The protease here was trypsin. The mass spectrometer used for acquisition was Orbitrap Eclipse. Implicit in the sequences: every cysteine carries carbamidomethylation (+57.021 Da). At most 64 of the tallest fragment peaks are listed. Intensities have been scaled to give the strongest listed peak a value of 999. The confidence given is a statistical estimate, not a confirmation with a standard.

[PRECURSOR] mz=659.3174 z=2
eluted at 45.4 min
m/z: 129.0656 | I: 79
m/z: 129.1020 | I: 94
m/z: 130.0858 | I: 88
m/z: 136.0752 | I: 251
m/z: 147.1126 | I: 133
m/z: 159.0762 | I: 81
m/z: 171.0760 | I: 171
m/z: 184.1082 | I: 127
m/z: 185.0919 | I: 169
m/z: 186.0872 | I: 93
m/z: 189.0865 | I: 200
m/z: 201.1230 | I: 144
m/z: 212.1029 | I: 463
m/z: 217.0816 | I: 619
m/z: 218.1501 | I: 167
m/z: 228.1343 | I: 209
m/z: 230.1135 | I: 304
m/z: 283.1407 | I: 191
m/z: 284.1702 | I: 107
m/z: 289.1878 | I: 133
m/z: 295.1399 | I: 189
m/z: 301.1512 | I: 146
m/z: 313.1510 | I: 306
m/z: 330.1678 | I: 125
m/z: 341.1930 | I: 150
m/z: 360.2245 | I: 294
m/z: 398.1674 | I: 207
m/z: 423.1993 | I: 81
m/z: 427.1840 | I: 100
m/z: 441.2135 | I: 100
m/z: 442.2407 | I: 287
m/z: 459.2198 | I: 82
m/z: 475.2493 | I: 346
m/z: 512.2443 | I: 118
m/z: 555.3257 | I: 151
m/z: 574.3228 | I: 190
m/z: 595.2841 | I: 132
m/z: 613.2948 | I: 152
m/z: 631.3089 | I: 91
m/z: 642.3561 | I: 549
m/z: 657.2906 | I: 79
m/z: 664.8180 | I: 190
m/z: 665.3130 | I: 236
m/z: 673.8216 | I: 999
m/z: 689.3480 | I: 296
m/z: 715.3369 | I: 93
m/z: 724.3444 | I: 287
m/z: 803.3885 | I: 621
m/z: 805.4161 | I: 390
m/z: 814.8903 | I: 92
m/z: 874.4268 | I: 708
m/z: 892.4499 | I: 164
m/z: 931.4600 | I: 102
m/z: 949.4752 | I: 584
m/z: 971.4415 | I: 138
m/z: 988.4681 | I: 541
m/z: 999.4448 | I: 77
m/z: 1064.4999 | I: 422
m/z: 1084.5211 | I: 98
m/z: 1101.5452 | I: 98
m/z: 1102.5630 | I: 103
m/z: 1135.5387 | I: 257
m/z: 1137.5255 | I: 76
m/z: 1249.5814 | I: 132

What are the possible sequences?
TDLNANDVDAAAK (secure)

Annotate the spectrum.
y1 +K at 147.1126 | y2 +A at 218.1501 | y3 +A at 289.1878 | y4 +A at 360.2245 | y5 +D at 475.2493 | y6 +V at 574.3228 | y7 +D at 689.3480 | y8 +N at 803.3885 | y9 +A at 874.4268 | y10 +N at 988.4681 | y11 +L at 1101.5452 | b2 +TD at 217.0816 | b3 +L at 330.1678 | y1-18 at 129.1020 | y1-17 at 130.0858 | y2-17 at 201.1230 | y10-17 at 971.4415 | y11-17 at 1084.5211 | b4-17 at 427.1840 | a2 at 189.0865
Probable co-eluting peptide: AGTTQATPNADGSYSLTGHK, charge 3, m/z 659.65; its peaks: b2 at 129.0656 | b3 at 230.1135 | y2 at 284.1702 | y3 at 341.1930 | y4 at 442.2407 | b5 at 459.2198 | y5 at 555.3257 | b7 at 631.3089 | y6 at 642.3561 | y7 at 805.4161 | y8 at 892.4499 | y9 at 949.4752 | y10 at 1064.4999 | y11 at 1135.5387 | y12 at 1249.5814